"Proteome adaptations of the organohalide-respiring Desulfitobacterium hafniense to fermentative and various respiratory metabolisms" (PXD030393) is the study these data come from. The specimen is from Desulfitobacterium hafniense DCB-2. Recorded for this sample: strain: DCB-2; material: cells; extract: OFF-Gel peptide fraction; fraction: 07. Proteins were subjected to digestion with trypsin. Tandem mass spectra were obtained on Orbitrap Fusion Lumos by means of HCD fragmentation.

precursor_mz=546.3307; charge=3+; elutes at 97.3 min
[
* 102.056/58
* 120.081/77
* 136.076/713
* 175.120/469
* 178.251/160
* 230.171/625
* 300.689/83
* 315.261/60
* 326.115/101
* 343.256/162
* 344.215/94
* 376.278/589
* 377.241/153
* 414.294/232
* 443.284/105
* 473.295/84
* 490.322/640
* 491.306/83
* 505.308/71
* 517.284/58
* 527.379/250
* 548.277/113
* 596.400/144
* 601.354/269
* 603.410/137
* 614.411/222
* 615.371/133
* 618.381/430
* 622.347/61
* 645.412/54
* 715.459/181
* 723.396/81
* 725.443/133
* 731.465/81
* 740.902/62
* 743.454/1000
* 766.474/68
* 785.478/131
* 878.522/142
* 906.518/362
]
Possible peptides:
1. [TMT6plex]-LAISEYIQNK[TMT6plex] - almost certain
Mods: a TMT 6/10/11-plex tag on the N-terminus and a TMT 6/10/11-plex tag on K10; Share of listed intensity explained: 74%; Bond coverage: 9 of 9; Measured neutral mass: 1635.970 Da
Fragment assignments:
102.056 imm(E)
136.076 imm(Y)
230.171 tag ion
315.261 a1
343.256 b1
376.278 y1
414.294 b2
473.295 y2-NH3
490.322 y2
527.379 b3
596.400 b4-H2O
601.354 y3-NH3
614.411 b4
618.381 y3
715.459 a5
725.443 b5-H2O
731.465 y4
743.454 b5
878.522 a6
906.518 b6